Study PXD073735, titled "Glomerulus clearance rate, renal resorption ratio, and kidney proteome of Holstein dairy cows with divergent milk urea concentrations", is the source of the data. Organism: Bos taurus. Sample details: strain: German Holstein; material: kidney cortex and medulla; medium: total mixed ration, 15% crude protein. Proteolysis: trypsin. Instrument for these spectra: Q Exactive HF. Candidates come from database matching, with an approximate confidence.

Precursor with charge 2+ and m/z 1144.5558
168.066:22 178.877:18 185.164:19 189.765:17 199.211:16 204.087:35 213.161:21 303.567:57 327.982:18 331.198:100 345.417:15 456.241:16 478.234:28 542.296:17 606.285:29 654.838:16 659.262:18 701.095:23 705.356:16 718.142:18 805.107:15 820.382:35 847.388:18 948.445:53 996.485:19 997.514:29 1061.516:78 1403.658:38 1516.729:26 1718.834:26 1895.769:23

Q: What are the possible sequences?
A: VLENNSDLDQVLQDVQM[+15.9949]PSK - 99%

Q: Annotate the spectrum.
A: a2 (185.164), b2 (213.161), y3 (331.198), b4 (456.241), y4 (478.234), y5 (606.285), y6 (705.356), y7 (820.382), y8 (948.445), y9 (1061.516), y12 (1403.658), y13 (1516.729), y15 (1718.834)

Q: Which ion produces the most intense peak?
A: The peak at m/z 331.198 is assigned to y3, which represents the last 3 residues (PSK), charge 1+.

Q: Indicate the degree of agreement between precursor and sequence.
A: Against the calculated m/z of 1144.5574, the error is -1.4 ppm.

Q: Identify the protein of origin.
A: Dipeptidyl peptidase 4 (DPP4, P81425), residues 492 to 511.

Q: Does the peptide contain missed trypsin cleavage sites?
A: Missed cleavages: none.